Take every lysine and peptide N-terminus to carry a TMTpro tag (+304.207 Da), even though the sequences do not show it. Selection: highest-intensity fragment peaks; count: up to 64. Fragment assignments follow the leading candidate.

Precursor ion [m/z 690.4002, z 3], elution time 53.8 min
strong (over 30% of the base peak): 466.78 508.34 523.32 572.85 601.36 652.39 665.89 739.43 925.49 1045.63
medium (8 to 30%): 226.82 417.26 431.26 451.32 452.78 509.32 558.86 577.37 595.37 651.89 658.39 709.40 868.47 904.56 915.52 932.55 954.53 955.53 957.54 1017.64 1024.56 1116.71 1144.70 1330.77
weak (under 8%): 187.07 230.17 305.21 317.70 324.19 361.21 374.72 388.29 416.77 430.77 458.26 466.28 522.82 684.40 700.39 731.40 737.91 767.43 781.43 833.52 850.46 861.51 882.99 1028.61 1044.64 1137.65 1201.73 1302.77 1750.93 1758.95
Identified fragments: 451.32 -> y(1) +K, 508.34 -> y(2) +G, 595.37 -> y(3) +S, 652.39 -> y(4) +G, 739.43 -> y(5) +S, 868.47 -> y(6) +E, 925.49 -> y(7) +G, 1024.56 -> y(8) +V, 1137.65 -> y(9) +I, 324.19 -> b(3)^2+ +RGE, 374.72 -> b(4)^2+ +T, 861.51 -> b(5) +L, 431.26 -> b(5)^2+, 932.55 -> b(6) +A, 466.78 -> b(6)^2+, 1045.63 -> b(7) +I, 523.32 -> b(7)^2+, 1144.70 -> b(8) +V, 572.85 -> b(8)^2+, 1201.73 -> b(9) +G, 601.36 -> b(9)^2+, 1330.77 -> b(10) +E, 665.89 -> b(10)^2+, 709.40 -> b(11)^2+ +S, 737.91 -> b(12)^2+ +G, 781.43 -> b(13)^2+ +S, 317.70 -> y(4)-H2O^2+, 361.21 -> y(5)-H2O^2+, 850.46 -> y(6)-H2O, 767.43 -> y(13)-H2O^2+, 731.40 -> b(4)-NH3, 915.52 -> b(6)-NH3, 458.26 -> b(6)-NH3^2+, 1028.61 -> b(7)-NH3, 700.39 -> b(11)-H2O^2+, 833.52 -> a(5), 904.56 -> a(6), 1017.64 -> a(7), 1116.71 -> a(8), 1302.77 -> a(10), 684.40 -> p-H2O^3+, 187.07 -> internal GE, 305.21 -> whole tag
Top candidate: RGETLAIVGESGSGK (0.65) or RGETIALVGESGSGK (0.35)
Measured neutral mass: 2068.179 Da

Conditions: Digestion enzyme: trypsin. Data were collected on Orbitrap Fusion Lumos.